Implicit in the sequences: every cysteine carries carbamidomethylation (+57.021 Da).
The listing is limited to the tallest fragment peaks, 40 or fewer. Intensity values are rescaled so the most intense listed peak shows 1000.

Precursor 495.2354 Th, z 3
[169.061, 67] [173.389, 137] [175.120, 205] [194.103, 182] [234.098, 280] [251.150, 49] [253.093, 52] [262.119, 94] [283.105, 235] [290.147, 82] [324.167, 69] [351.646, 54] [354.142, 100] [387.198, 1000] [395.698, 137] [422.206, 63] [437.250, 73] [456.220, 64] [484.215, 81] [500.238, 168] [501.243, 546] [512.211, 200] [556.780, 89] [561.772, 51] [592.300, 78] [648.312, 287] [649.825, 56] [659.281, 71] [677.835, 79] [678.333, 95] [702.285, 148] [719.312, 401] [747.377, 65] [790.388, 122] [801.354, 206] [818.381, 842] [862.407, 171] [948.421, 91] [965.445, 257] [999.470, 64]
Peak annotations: 175.120 y1 | 290.147 y2 | 387.198 y3 | 194.103 y3^2 | 501.243 y4 | 648.312 y5 | 747.377 y6 | 862.407 y7 | 999.470 y8 | 500.238 y8^2 | 556.780 y9^2 | 592.300 y10^2 | 677.835 y12^2 | 484.215 y4-NH3 | 169.061 b2-H2O | 283.105 b3-H2O | 354.142 b4-H2O | 719.312 b7-H2O | 818.381 b8-H2O | 965.445 b9-H2O | 251.150 int. LH | 253.093 int. HD | 262.119 int. FN | 678.333 y12^2 iso1
Interpretation: EGNALHDVFNPDR
P(correct): 99%
Runners-up: none
Elemental formula: C63H94N20O22; Monoisotopic mass: 1482.6852 Da; Share of listed intensity explained: 74%; Source protein: UDP-glucose 6-dehydrogenase (tuaD, A0A0D8FUI7); Location: 158-170; Precursor neutral mass: 1482.684 Da; Residues the ladder does not order: G2-N3

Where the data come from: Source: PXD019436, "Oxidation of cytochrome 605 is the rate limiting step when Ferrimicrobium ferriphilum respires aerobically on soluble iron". In terms of species, the sample is from Ferrimicrobium acidiphilum DSM 19497. The sample: run type: fraction series; strain: DSM 19497; material: cells; fraction: basic reverse phase fraction 07. Enzyme used for proteolysis: trypsin. Precursors were fragmented using HCD; instrument: Orbitrap Fusion.